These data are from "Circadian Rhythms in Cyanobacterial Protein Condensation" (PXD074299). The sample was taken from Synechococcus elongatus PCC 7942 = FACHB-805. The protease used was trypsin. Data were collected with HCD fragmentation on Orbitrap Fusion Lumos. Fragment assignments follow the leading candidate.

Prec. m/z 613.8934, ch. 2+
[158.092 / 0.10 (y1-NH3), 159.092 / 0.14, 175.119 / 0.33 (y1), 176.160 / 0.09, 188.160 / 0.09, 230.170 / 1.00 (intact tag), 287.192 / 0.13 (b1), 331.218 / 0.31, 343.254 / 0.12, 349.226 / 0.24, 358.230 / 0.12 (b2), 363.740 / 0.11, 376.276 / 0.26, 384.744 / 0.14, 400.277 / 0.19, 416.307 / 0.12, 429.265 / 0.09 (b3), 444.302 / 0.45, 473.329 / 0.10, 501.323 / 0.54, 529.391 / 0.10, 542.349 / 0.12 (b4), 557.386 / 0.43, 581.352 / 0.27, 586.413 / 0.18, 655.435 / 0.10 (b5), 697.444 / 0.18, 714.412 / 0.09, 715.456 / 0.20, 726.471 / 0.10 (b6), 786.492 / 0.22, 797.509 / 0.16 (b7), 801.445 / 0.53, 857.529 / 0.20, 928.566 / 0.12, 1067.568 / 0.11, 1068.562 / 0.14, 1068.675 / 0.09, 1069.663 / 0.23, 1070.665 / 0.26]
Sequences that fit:
- [TMT6plex]-GAALLAALAAR (0.99)
Elemental formula: C52[13C]4H100N15[15N]O14
Explained intensity: 26%
Cleavages seen: 8 of 10
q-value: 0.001
Order not fixed by the main ion series: L8-A10